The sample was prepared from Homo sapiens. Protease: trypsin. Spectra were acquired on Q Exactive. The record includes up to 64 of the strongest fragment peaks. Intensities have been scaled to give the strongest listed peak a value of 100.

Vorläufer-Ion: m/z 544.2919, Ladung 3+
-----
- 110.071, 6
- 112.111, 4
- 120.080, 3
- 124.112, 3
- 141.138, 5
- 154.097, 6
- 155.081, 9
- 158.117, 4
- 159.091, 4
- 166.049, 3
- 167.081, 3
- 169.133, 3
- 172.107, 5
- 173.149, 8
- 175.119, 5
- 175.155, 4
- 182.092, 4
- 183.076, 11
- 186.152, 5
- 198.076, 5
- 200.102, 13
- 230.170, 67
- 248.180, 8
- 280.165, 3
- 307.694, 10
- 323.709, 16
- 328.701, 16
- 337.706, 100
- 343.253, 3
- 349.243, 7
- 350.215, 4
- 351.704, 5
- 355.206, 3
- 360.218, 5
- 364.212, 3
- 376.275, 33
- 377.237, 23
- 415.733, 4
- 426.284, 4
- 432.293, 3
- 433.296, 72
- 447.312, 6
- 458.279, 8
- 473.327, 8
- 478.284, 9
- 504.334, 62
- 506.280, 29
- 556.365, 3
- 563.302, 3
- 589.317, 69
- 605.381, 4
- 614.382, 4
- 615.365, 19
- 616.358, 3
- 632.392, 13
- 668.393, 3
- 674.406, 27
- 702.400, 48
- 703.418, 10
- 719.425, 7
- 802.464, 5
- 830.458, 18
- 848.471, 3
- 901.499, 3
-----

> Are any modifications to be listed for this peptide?
Yes. Modification(s): a TMT 6/10/11-plex tag on the N-terminus, phosphorylation on T3 and a TMT 6/10/11-plex tag on K10.

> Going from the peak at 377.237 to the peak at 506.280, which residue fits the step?
For a gap of 129.043, the match is glutamate (E), with residue mass 129.043.

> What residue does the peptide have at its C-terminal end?
Residue: lysine (K).

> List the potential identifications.
[TMT6plex]-FET[Phospho]LQAQAGK[TMT6plex], probability 0.99

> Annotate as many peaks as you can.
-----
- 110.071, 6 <?>
- 112.111, 4 <?>
- 120.080, 3 <F immonium>
- 124.112, 3 <?>
- 141.138, 5 <?>
- 154.097, 6 <?>
- 155.081, 9 <?>
- 158.117, 4 <?>
- 159.091, 4 <?>
- 166.049, 3 <?>
- 167.081, 3 <?>
- 169.133, 3 <?>
- 172.107, 5 <internal-QA-CO>
- 173.149, 8 <?>
- 175.119, 5 <?>
- 175.155, 4 <?>
- 182.092, 4 <?>
- 183.076, 11 <?>
- 186.152, 5 <?>
- 198.076, 5 <?>
- 200.102, 13 <internal-QA>
- 230.170, 67 <tag ion>
- 248.180, 8 <?>
- 280.165, 3 <?>
- 307.694, 10 <?>
- 323.709, 16 <?>
- 328.701, 16 <?>
- 337.706, 100 <?>
- 343.253, 3 <?>
- 349.243, 7 <a1>
- 350.215, 4 <?>
- 351.704, 5 <?>
- 355.206, 3 <?>
- 360.218, 5 <?>
- 364.212, 3 <?>
- 376.275, 33 <y1>
- 377.237, 23 <b1>
- 415.733, 4 <?>
- 426.284, 4 <?>
- 432.293, 3 <?>
- 433.296, 72 <y2>
- 447.312, 6 <?>
- 458.279, 8 <?>
- 473.327, 8 <?>
- 478.284, 9 <a2>
- 504.334, 62 <y3>
- 506.280, 29 <b2>
- 556.365, 3 <?>
- 563.302, 3 <?>
- 589.317, 69 <b3-H3PO4>
- 605.381, 4 <?>
- 614.382, 4 <y4-H2O>
- 615.365, 19 <y4-NH3>
- 616.358, 3 <?>
- 632.392, 13 <y4>
- 668.393, 3 <?>
- 674.406, 27 <?>
- 702.400, 48 <b4-H3PO4>
- 703.418, 10 <?>
- 719.425, 7 <?>
- 802.464, 5 <?>
- 830.458, 18 <b5-H3PO4>
- 848.471, 3 <?>
- 901.499, 3 <b6-H3PO4>
-----

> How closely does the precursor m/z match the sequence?
The calculated value is m/z 544.2917, and the resulting error is +0.3 ppm.